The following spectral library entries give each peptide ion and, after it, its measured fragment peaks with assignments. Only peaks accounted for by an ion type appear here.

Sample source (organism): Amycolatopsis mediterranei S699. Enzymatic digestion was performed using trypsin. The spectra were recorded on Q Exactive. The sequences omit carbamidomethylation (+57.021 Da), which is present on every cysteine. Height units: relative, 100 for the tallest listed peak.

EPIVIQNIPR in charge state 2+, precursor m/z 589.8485
1) 740.440 | 100% <y6>
2) 86.097 | 89% <imm. L/I>
3) 627.356 | 73% <y5>
4) 839.509 | 46% <y7>
5) 185.164 | 35% <IV-CO internal>
6) 272.171 | 30% <y2>
7) 421.243 | 28% <b4-H2O>
8) 499.298 | 23% <y4>
9) 385.255 | 22% <y3>
10) 952.593 | 17% <y8>
11) 175.119 | 14% <y1>
12) 209.092 | 14% <b2-H2O>
13) 213.159 | 11% <IV internal>
14) 199.107 | 8% <a2>
15) 610.331 | 8% <y5-NH3>
16) 322.176 | 7% <b3-H2O>
17) 227.102 | 6% <b2>
18) 534.328 | 6% <b5-H2O>
19) 255.144 | 6% <y2-NH3>
20) 356.191 | 5% <IQN internal>
21) 183.149 | 5% <PI-CO internal>
22) 723.407 | 5% <y6-NH3>
23) 211.143 | 5% <PI internal>
24) 340.184 | 4% <b3>
25) 368.229 | 4% <y3-NH3>
26) 242.150 | 2% <IQ internal>
27) 310.213 | 2% <PIV internal>
28) 439.252 | 2% <b4>
Confidence in the match: 0.99

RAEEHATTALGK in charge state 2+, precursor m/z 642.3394
1) 475.228 | 100% <b9-H2O 2+>
2) 204.134 | 87% <y2>
3) 484.233 | 56% <b9 2+>
4) 439.707 | 48% <b8-H2O 2+>
5) 967.453 | 40% <b9>
6) 317.219 | 34% <y3>
7) 448.714 | 34% <b8 2+>
8) 129.102 | 33% <y1-H2O>
9) 1080.547 | 31% <b10>
10) 633.329 | 29% <prec-H2O 2+>
11) 147.112 | 27% <y1>
12) 1052.551 | 23% <a10>
13) 388.256 | 15% <y4>
14) 130.086 | 14% <y1-NH3>
15) 694.326 | 12% <b6>
16) 489.300 | 12% <y5>
17) 1137.557 | 12% <b11>
18) 569.283 | 11% <b11 2+>
19) 398.188 | 11% <b7 2+>
20) 186.122 | 8% <y2-H2O>
Confidence in the match: 0.99

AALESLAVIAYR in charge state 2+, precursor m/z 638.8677
1) 692.406 | 100% <y6>
2) 892.526 | 96% <y8>
3) 1021.566 | 60% <y9>
4) 805.485 | 44% <y7>
5) 522.305 | 38% <y4>
6) 621.373 | 36% <y5>
7) 256.166 | 26% <b3>
8) 143.081 | 23% <b2>
9) 243.134 | 23% <LE internal>
10) 215.140 | 12% <LE-CO internal>
11) 175.119 | 10% <y1>
12) 409.213 | 9% <y3>
13) 1003.548 | 8% <y9-H2O>
14) 1134.632 | 8% <y10>
15) 115.087 | 7% <a2>
16) 185.128 | 6% <AL internal>
17) 157.133 | 6% <AL-CO internal>
Confidence in the match: 0.99

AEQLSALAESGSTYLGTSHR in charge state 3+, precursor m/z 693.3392
1) 557.279 | 100% <y5>
2) 329.145 | 85% <b3>
3) 201.087 | 82% <b2>
4) 1165.561 | 72% <y11>
5) 670.364 | 70% <y6>
6) 833.426 | 63% <y7>
7) 1294.615 | 63% <y12>
8) 173.092 | 57% <a2>
9) 1365.623 | 49% <y13>
10) 175.119 | 47% <y1>
11) 1078.527 | 44% <y10>
12) 272.161 | 33% <LSA internal>
13) 934.471 | 32% <y8>
14) 683.328 | 31% <y13 2+>
15) 399.208 | 30% <y3>
16) 185.129 | 27% <AL internal>
17) 1021.495 | 23% <y9>
18) 818.896 | 23% <y16 2+>
19) 258.109 | 23% <EQ internal>
20) 214.155 | 15% <QL-CO internal>
21) 739.861 | 14% <y14 2+>
22) 254.150 | 13% <LSA-H2O internal>
23) 500.259 | 13% <y4>
24) 647.803 | 12% <y12 2+>
25) 242.150 | 12% <QL internal>
26) 159.077 | 12% <SA internal>
27) 157.134 | 11% <AL-CO internal>
28) 442.232 | 11% <b4>
29) 529.267 | 10% <b5>
30) 256.163 | 9% <ALA internal>
31) 600.292 | 8% <b6>
32) 240.098 | 7% <EQ-H2O internal>
Confidence in the match: 0.90